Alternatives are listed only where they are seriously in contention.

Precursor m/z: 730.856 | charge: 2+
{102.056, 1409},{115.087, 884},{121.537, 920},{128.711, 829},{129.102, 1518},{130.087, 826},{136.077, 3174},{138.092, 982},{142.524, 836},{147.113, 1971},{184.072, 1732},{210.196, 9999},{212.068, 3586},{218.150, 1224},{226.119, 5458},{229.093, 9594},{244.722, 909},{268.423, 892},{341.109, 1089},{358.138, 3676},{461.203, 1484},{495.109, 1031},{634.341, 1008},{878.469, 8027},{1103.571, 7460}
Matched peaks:
147.11  y1 +K
218.15  y2 +A
634.34  y6
878.47  y8 +PF
1103.57  y10 +PQ
229.09  b2 +NN
358.14  b3 +E
129.10  y1-H2O
130.09  y1-NH3
212.07  b2-NH3
341.11  b3-NH3
226.12  internal-PQ
461.20  internal-PFSE
102.06  E immonium
Best hit: NNEPQPFSESIAK 0.50; or NNEPQPFSESLAK 0.50
The I/L forms fit the peaks equally well.

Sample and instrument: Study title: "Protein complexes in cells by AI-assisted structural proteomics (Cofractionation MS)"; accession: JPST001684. The sample derives from Bacillus subtilis subsp. subtilis str. 168. Experimental condition: strain: 168. Protease for the digest: trypsin. Acquisition instrument: Q Exactive.